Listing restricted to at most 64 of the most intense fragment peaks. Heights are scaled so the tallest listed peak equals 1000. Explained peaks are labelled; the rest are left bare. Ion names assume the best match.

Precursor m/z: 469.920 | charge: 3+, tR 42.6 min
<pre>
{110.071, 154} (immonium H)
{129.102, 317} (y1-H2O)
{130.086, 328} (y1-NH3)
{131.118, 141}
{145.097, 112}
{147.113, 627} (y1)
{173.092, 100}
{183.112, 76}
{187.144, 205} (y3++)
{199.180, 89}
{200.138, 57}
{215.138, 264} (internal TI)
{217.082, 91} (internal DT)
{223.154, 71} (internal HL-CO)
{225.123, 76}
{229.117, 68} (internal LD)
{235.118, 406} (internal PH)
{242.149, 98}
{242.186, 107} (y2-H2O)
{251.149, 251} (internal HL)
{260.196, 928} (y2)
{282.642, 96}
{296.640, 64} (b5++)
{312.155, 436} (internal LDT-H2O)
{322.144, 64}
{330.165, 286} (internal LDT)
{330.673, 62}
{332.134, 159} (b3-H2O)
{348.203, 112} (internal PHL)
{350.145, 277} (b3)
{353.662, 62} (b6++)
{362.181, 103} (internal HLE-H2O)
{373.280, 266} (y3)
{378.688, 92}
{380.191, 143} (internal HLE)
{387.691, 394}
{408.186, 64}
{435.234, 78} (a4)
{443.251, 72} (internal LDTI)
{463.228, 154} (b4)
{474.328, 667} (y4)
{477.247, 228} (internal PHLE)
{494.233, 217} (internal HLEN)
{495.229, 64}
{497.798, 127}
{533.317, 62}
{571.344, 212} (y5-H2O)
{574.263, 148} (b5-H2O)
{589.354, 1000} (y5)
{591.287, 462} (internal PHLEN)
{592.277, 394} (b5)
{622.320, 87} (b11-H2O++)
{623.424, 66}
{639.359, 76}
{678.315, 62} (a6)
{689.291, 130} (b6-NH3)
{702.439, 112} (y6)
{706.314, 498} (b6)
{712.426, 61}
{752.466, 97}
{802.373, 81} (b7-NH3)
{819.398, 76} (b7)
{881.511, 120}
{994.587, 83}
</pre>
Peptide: DPHLENLDTIIK - 0.99
Monoisotopic mass: 1406.7405 Da; Intensity explained: 82%; Precursor neutral mass: 1406.738 Da; Order not fixed by the main ion series: D1-H3
Probable second peptide in the scan: LQTALEEHLILK/3 at m/z 469.94, with b2 242.149, y5 623.424, y6 752.466, y7 881.511, y8 994.587

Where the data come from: Sample details: run type: standard. Ions fragmented via HCD. Material: synthetic peptides.